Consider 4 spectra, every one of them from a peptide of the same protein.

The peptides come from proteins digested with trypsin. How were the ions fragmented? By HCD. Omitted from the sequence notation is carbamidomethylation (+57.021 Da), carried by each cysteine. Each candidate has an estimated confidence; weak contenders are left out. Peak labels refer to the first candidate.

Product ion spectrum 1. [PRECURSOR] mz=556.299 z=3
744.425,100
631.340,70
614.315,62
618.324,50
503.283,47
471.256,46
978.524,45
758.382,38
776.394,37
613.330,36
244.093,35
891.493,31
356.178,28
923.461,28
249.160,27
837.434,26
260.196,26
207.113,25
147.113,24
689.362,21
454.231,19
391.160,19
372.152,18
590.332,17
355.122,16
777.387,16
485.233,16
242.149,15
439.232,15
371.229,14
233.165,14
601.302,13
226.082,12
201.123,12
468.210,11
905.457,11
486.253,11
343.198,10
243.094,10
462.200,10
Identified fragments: y1 = 147.113, y2 = 260.196, y4 = 503.283, y5 = 631.340, y6 = 744.425, y7 = 891.493, y8 = 978.524, b3 = 343.198, b4 = 471.256, b5 = 618.324, b6 = 689.362, b7 = 776.394, b8 = 923.461, y3-H2O = 371.229, y4-NH3 = 486.253, y5-H2O = 613.330, y5-NH3 = 614.315, b4-NH3 = 454.231, b5-NH3 = 601.302, b7-H2O = 758.382, b8-H2O = 905.457, a5 = 590.332, internal LQ = 242.149, internal DQ = 244.093, internal QNE = 372.152, internal DQF = 391.160, internal DQFA = 462.200, internal LQNE = 485.233
Candidates:
1) KVDQFASFLQNELK | 99%

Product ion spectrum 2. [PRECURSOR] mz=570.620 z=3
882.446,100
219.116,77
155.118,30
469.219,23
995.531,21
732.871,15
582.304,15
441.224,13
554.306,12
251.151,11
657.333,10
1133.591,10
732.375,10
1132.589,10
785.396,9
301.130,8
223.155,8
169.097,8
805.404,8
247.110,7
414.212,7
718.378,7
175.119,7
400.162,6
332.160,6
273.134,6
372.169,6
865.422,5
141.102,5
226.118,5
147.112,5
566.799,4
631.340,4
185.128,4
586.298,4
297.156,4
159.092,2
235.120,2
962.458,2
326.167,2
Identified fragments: y1 = 175.119, y4 = 586.298, y5 = 657.333, y6 = 785.396, y7 = 882.446, y8 = 995.531, y9 = 1132.589, y9^2+ = 566.799, y12^2+ = 732.375, b2 = 247.110, y7-NH3 = 865.422, a2 = 219.116, internal PA-CO = 141.102, internal PA = 169.097, internal HL-CO = 223.155, internal PQ = 226.118, internal HL = 251.151, internal YH-CO = 273.134, internal PQA = 297.156, internal YH = 301.130, internal PAY = 332.160, internal AYH = 372.169, internal YHL = 414.212, internal PAYH = 469.219, internal PAYHL = 582.304, y12^2+ M+1 = 732.871, y9 M+1 = 1133.591
Candidates:
1) M(+15.99)VPAYHLPQAYTFR | 99%

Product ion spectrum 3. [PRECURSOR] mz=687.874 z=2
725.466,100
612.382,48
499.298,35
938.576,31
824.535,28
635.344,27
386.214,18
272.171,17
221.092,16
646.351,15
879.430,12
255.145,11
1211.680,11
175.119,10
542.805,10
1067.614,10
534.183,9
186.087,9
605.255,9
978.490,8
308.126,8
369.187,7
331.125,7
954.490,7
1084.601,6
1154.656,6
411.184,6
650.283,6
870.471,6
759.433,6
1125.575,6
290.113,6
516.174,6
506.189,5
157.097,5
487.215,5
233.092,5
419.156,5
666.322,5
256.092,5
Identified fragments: y1 = 175.119, y2 = 272.171, y3 = 386.214, y4 = 499.298, y5 = 612.382, y6 = 725.466, y7 = 824.535, y8 = 938.576, y9 = 1067.614, y10 = 1154.656, y11 = 1211.680, b2 = 221.092, b3 = 308.126, b6 = 650.283, y2-NH3 = 255.145, y3-NH3 = 369.187, b3-H2O = 290.113, b4-H2O = 419.156, b5-NH3 = 534.183, internal SEN = 331.125
Candidates:
1) YGSENVLILNPR | 99%

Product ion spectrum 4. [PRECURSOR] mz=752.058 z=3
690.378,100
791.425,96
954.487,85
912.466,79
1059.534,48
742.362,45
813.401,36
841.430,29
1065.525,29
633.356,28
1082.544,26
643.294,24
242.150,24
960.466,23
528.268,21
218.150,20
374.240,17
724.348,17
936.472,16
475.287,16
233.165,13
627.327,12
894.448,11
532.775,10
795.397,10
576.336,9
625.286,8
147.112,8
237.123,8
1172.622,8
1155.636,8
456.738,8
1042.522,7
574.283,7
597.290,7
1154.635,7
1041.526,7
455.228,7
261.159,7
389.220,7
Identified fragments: y1 = 147.112, y2 = 218.150, y4 = 374.240, y5 = 475.287, y6 = 576.336, y7 = 633.356, y8 = 690.378, y9 = 791.425, y10 = 954.487, y11 = 1082.544, b7 = 742.362, b8 = 841.430, b9 = 912.466, b10 = 1059.534, b11 = 1172.622, y10-H2O = 936.472, y11-NH3 = 1065.525, y11-H2O^2+ = 532.775, b7-H2O = 724.348, b9-H2O = 894.448, b10-H2O = 1041.526, internal FL-CO = 233.165, internal LQ = 242.150, internal FL = 261.159, internal FLQ = 389.220, internal PTSLE = 528.268, internal PTSLED = 643.294, b10-H2O M+1 = 1042.522
Candidates:
1) VPTSLEDVAFLQYTGGTTGVAK | 98%

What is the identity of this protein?
Long-chain-fatty-acid--CoA ligase (fadD, Q6MM42, Bdellovibrio bacteriovorus).

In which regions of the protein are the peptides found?
KVDQFASFLQNELK (57-70), MVPAYHLPQAYTFR (174-187), VPTSLEDVAFLQYTGGTTGVAK (201-222), YGSENVLILNPR (275-286).

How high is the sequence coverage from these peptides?
11% of the sequence (62 out of 554 residues).